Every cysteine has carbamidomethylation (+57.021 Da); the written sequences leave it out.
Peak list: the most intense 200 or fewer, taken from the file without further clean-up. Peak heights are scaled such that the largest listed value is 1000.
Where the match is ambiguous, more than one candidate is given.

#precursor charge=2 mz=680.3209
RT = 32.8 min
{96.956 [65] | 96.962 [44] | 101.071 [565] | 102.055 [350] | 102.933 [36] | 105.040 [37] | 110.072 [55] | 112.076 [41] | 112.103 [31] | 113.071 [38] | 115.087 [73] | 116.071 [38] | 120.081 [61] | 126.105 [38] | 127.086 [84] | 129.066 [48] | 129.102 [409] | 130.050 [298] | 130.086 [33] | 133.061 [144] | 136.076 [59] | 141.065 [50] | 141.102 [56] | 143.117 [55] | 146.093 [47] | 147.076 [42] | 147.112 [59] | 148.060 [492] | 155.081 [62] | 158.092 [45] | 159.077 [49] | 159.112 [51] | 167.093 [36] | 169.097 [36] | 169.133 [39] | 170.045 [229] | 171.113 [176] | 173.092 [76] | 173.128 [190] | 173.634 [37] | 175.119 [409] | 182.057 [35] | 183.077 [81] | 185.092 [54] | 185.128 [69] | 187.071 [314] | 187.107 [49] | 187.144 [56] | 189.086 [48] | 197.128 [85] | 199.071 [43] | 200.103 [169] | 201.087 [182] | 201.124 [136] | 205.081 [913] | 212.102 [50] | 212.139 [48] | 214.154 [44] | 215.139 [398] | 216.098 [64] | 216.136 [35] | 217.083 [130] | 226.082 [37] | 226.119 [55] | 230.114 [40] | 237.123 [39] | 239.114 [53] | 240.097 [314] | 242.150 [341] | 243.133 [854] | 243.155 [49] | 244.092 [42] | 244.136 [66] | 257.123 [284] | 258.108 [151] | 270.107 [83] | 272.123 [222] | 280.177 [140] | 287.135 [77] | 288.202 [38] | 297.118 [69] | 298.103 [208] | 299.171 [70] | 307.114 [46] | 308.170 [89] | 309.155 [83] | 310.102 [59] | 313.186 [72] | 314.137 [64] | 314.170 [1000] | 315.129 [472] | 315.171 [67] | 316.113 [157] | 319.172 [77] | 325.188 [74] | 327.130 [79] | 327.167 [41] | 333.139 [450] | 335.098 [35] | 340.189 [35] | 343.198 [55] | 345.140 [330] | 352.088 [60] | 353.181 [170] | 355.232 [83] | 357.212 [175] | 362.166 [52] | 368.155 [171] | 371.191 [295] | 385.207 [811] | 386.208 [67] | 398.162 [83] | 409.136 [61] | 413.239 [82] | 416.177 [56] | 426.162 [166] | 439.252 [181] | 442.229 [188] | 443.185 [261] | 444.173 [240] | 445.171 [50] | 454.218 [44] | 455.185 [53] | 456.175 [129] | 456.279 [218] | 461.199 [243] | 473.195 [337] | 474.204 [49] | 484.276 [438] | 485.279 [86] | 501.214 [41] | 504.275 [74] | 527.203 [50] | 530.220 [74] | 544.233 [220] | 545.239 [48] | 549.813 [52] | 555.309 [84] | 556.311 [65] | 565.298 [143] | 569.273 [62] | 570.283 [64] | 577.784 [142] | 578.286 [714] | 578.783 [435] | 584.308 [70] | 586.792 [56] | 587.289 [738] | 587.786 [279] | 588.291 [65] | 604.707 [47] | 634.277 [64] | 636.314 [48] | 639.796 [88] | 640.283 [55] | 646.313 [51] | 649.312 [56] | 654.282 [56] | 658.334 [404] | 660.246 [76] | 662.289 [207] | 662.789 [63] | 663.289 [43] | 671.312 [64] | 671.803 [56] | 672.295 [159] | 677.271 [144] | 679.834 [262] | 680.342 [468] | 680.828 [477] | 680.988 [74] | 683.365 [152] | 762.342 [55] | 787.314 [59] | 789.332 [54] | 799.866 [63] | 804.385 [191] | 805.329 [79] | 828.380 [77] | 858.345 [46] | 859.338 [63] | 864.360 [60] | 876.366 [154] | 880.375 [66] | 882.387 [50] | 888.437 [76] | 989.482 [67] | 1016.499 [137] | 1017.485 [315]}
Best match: LEAAVAQSEQQGE
Chance of being right: 99%
Not ruled out: none found
Modified residues: none
Theoretical neutral mass: 1358.6314 Da
Mass error: -3.0 ppm
Cleavages seen: 10 of 12
Termini: one end was not made by the enzyme
Fragment ions: y1 148.060; y2 205.081; y3 333.139; y4 461.199; y6 677.271; y7 805.329; y8 876.366; b2 243.133; b3 314.170; b4 385.207; b5 484.276; b6 555.309; b7 683.365; y1-H2O 130.050; y2-H2O 187.071; y3-H2O 315.129; y3-NH3 316.113; y4-H2O 443.185; y4-NH3 444.173; y6-NH3 660.246; y7-H2O 787.314; y8-NH3 859.338; a2 215.139; a4 357.212; a5 456.279; parent-H2O++ 671.312; parent-NH3++ 671.803; int(AAV) 242.150; int(EAA) 272.123; int(AQS) 287.135; int(VAQ) 299.171; int(AAVA) 313.186; int(QSE-H2O) 327.130; int(QSE) 345.140; int(EAAV) 371.191; int(AQSE) 416.177; int(QSEQ) 473.195; Q immonium 101.071; E immonium 102.055; int(AAV) isotope 243.155; b2 isotope 244.136; b3 isotope 315.171; b4 isotope 386.208; b5 isotope 485.279

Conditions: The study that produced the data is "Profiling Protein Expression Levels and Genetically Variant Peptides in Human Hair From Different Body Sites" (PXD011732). The biological material was derived from Homo sapiens. Proteins were cut into peptides with trypsin. Mass spectrometer Q Exactive, fragmentation HCD.